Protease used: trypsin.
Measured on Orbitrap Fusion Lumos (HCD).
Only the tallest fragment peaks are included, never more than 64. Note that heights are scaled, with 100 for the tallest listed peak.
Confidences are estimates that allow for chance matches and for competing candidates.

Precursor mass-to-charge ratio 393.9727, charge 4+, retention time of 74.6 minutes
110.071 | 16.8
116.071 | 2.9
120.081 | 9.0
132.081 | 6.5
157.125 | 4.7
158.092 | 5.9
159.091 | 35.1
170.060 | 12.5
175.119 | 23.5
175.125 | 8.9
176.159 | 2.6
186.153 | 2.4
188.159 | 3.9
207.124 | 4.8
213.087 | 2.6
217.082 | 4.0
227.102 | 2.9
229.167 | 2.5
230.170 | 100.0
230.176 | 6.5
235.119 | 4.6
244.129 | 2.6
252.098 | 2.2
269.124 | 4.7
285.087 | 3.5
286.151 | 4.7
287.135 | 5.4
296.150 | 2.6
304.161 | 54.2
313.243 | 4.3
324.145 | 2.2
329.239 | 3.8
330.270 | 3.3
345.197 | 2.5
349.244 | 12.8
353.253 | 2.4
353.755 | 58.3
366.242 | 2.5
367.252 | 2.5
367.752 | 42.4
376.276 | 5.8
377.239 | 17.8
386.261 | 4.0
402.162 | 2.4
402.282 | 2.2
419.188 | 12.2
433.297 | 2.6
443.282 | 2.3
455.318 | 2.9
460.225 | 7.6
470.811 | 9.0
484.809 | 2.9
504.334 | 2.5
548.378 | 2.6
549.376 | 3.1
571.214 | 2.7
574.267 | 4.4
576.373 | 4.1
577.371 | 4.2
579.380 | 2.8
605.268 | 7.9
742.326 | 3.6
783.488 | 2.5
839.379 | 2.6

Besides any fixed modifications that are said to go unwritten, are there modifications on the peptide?
Yep: a TMT 6/10/11-plex tag on the N-terminus and a TMT 6/10/11-plex tag on K2.

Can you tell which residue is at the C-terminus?
Arginine [R].

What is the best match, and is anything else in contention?
(tmt)-FK(tmt)PHWDER (99%)

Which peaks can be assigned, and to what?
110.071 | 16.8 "imm. H"
116.071 | 2.9 "?"
120.081 | 9.0 "imm. F"
132.081 | 6.5 "?"
157.125 | 4.7 "?"
158.092 | 5.9 "y1-NH3+"
159.091 | 35.1 "imm. W"
170.060 | 12.5 "?"
175.119 | 23.5 "y1+"
175.125 | 8.9 "?"
176.159 | 2.6 "?"
186.153 | 2.4 "?"
188.159 | 3.9 "?"
207.124 | 4.8 "int. PH-CO"
213.087 | 2.6 "?"
217.082 | 4.0 "?"
227.102 | 2.9 "?"
229.167 | 2.5 "?"
230.170 | 100.0 "intact tag"
230.176 | 6.5 "?"
235.119 | 4.6 "int. PH"
244.129 | 2.6 "?"
252.098 | 2.2 "?"
269.124 | 4.7 "?"
285.087 | 3.5 "?"
286.151 | 4.7 "y2-H2O+"
287.135 | 5.4 "y2-NH3+"
296.150 | 2.6 "int. HW-CO"
304.161 | 54.2 "y2+"
313.243 | 4.3 "?"
324.145 | 2.2 "int. HW"
329.239 | 3.8 "?"
330.270 | 3.3 "?"
345.197 | 2.5 "?"
349.244 | 12.8 "a1+"
353.253 | 2.4 "?"
353.755 | 58.3 "?"
366.242 | 2.5 "?"
367.252 | 2.5 "?"
367.752 | 42.4 "b2++"
376.276 | 5.8 "?"
377.239 | 17.8 "b1+"
386.261 | 4.0 "?"
402.162 | 2.4 "y3-NH3+"
402.282 | 2.2 "?"
419.188 | 12.2 "y3+"
433.297 | 2.6 "?"
443.282 | 2.3 "?"
455.318 | 2.9 "int. K(tmt)P"
460.225 | 7.6 "?"
470.811 | 9.0 "?"
484.809 | 2.9 "b4++"
504.334 | 2.5 "?"
548.378 | 2.6 "?"
549.376 | 3.1 "?"
571.214 | 2.7 "?"
574.267 | 4.4 "?"
576.373 | 4.1 "?"
577.371 | 4.2 "?"
579.380 | 2.8 "?"
605.268 | 7.9 "y4+"
742.326 | 3.6 "y5+"
783.488 | 2.5 "?"
839.379 | 2.6 "y6+"

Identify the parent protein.
Serpin H1 (A0A480U2E1), residues 286 to 293; the same sequence is also encoded elsewhere (other genes: 10).

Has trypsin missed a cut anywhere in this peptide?
Missed cleavages: none.